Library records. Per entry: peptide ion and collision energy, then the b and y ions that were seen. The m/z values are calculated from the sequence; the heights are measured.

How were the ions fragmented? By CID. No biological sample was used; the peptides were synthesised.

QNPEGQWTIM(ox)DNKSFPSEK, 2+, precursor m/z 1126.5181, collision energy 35
460.24 67 y4
526.23 7 b5
607.31 13 y5
654.28 10 b6
656.32 10 y11^2
694.34 23 y6
822.44 10 y7
823.37 27 b14^2
840.36 10 b7
892.42 30 y15^2
896.90 3 b15^2
936.48 93 y8
941.41 7 b8
1005.47 100 y17^2
1051.51 30 y9
1053.47 13 b18^2
1054.50 20 b9
1062.49 53 y18^2
1198.54 30 y10
1311.62 17 y11
1316.56 13 b11
1412.67 30 y12
1598.75 17 y13
1783.83 7 y15
1792.80 17 b15

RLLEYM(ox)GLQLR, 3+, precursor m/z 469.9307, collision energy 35
175.12 3 y1
256.66 1 b4^2
265.18 2 y4^2
270.19 1 b2
288.20 10 y2
293.69 7 y5^2
338.19 4 b5^2
367.20 28 y6^2
383.28 6 b3
411.71 100 b6^2
416.26 39 y3
440.22 17 b7^2
448.74 56 y7^2
496.77 37 b8^2
512.32 19 b4
513.26 6 y8^2
529.35 11 y4
560.79 7 b9^2
569.80 2 y9^2
586.37 80 y5
617.34 9 b10^2
675.38 25 b5
733.40 5 y6
822.42 4 b6
879.44 7 b7

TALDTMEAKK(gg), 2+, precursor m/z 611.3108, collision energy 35
173.09 1 b2
261.16 2 y1
286.18 9 b3
389.25 16 y2
401.20 15 b4
411.21 4 y6^2
460.29 31 y3
468.73 5 y7^2
481.24 2 b9^2
502.25 16 b5
525.27 100 y8^2
560.79 9 y9^2
589.33 46 y4
633.29 8 b6
720.37 35 y5
762.33 10 b7
821.42 42 y6
833.37 6 b8
936.45 63 y7
961.47 3 b9
1049.53 30 y8